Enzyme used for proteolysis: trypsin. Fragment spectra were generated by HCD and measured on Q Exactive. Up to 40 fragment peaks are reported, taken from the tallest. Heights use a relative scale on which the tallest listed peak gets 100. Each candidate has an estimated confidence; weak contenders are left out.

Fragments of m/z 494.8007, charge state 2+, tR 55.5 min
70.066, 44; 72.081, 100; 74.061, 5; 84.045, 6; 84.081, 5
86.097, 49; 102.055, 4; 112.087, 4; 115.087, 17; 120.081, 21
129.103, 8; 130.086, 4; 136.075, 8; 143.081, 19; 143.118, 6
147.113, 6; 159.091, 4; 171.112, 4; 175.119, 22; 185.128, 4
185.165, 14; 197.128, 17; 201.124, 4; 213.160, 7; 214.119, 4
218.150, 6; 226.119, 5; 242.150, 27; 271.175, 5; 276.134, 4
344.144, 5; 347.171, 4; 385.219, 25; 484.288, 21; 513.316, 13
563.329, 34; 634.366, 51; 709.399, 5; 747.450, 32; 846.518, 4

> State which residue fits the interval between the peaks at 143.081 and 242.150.
Difference 99.069, in line with valine (V) (residue mass 99.068).

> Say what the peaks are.
y1 (175.119); y5 (563.329); y6 (634.366); y7 (747.450); y8 (846.518); b2 (143.081); b3 (242.150); y2-NH3 (271.175); a2 (115.087); internal AV-CO (143.118); internal AV (171.112); internal LA (185.128); internal VL-CO (185.165); internal VL (213.160); internal GAF (276.134); internal AGAF (347.171); imm V (72.081); imm L/I (86.097); imm R-NH3 (112.087); imm F (120.081)

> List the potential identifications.
AAVLAGAFIR
Probability correct: 99%

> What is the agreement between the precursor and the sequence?
The error is +0.3 ppm, given a calculated m/z of 494.8006.